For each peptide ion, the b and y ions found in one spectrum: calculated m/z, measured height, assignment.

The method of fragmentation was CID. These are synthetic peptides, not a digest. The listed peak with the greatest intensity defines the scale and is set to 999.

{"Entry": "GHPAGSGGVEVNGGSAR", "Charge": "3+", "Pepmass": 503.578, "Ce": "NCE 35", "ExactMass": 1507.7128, "peak_list": [[175.119, 20, "y1"], [195.088, 30, "b2"], [246.156, 30, "y2"], [281.141, 70, "y6++"], [311.141, 10, "b8++"], [330.675, 110, "y7++"], [333.188, 50, "y3"], [360.675, 260, "b9++"], [390.210, 110, "y4"], [395.196, 110, "y8++"], [425.196, 529, "b10++"], [444.730, 10, "y9++"], [447.231, 380, "y5"], [473.241, 20, "y10++"], [474.730, 999, "b11++"], [531.752, 450, "b12++"], [545.268, 30, "y12++"], [560.263, 160, "b13++"], [561.274, 619, "y6"], [564.253, 20, "b7"], [588.773, 30, "b14++"], [621.274, 80, "b8"], [632.289, 30, "b15++"], [657.823, 50, "y15++"], [660.342, 200, "y7"], [667.808, 30, "b16++"], [720.342, 210, "b9"], [789.385, 110, "y8"], [849.385, 210, "b10"], [948.453, 40, "b11"]]}

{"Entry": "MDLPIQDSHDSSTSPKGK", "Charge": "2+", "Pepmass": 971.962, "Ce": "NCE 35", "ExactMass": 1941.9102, "peak_list": [[429.282, 100, "y4"], [453.730, 20, "y9++"], [457.212, 40, "b4"], [516.314, 40, "y5"], [570.296, 30, "b5"], [576.753, 10, "b10++"], [617.362, 40, "y6"], [687.318, 40, "y13++"], [698.354, 20, "b6"], [704.394, 50, "y7"], [743.860, 30, "y14++"], [757.825, 30, "b14++"], [791.426, 250, "y8"], [792.387, 699, "y15++"], [806.351, 30, "b15++"], [813.381, 100, "b7"], [848.929, 999, "y16++"], [870.399, 30, "b16++"], [898.910, 100, "b17++"], [900.413, 30, "b8"], [906.453, 200, "y9"], [1037.472, 40, "b9"], [1043.512, 80, "y10"], [1130.544, 280, "y11"], [1152.499, 170, "b10"], [1239.531, 40, "b11"], [1245.571, 190, "y12"], [1326.563, 10, "b12"], [1373.629, 100, "y13"], [1427.611, 30, "b13"], [1486.713, 30, "y14"], [1514.643, 110, "b14"], [1583.766, 80, "y15"], [1739.791, 30, "b16"]]}

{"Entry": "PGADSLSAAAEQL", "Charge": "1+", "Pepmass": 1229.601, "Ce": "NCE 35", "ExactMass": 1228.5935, "peak_list": [[341.146, 40, "b4"], [428.178, 60, "b5"], [460.240, 10, "y4"], [531.277, 20, "y5"], [541.262, 110, "b6"], [602.314, 20, "y6"], [628.294, 110, "b7"], [689.346, 80, "y7"], [699.331, 170, "b8"], [770.368, 380, "b9"], [802.430, 30, "y8"], [841.405, 390, "b10"], [889.463, 100, "y9"], [970.448, 839, "b11"], [1075.527, 10, "y11"], [1098.506, 999, "b12"]]}

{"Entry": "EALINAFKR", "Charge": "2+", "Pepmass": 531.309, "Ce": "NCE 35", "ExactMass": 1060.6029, "peak_list": [[175.119, 50, "y1"], [201.087, 90, "b2"], [261.163, 40, "y4++"], [314.171, 230, "b3"], [374.727, 80, "y6++"], [427.255, 160, "b4"], [431.269, 140, "y7++"], [444.253, 10, "b8++"], [450.282, 10, "y3"], [466.787, 30, "y8++"], [612.335, 10, "b6"], [635.362, 999, "y5"], [748.446, 360, "y6"], [861.531, 70, "y7"], [887.499, 40, "b8"], [932.568, 10, "y8"]]}

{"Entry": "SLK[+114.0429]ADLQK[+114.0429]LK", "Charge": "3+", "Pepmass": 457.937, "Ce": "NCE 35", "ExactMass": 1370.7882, "peak_list": [[147.113, 20, "y1"], [201.123, 100, "b2"], [260.197, 70, "y2"], [315.700, 30, "y4++"], [371.708, 40, "b6++"], [372.242, 200, "y5++"], [429.756, 40, "y6++"], [435.738, 60, "b7++"], [443.261, 70, "b3"], [465.274, 10, "y7++"], [502.335, 210, "y3"], [514.298, 20, "b4"], [556.807, 120, "b8++"], [586.343, 999, "y8++"], [613.349, 80, "b9++"], [629.325, 230, "b5"], [630.393, 150, "y4"], [642.885, 10, "y9++"], [742.409, 30, "b6"], [743.477, 30, "y5"]]}

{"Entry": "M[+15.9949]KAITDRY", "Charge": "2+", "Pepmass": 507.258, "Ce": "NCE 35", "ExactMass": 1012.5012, "peak_list": [[182.081, 100, "y1"], [230.633, 20, "b4++"], [276.138, 310, "b2"], [277.632, 20, "y4++"], [338.182, 240, "y2"], [347.175, 290, "b3"], [369.693, 30, "y6++"], [416.721, 220, "b7++"], [433.740, 70, "y7++"], [453.209, 120, "y3"], [460.259, 180, "b4"], [554.257, 480, "y4"], [561.307, 20, "b5"], [667.341, 759, "y5"], [676.333, 100, "b6"], [738.378, 999, "y6"], [832.435, 100, "b7"], [866.473, 30, "y7"]]}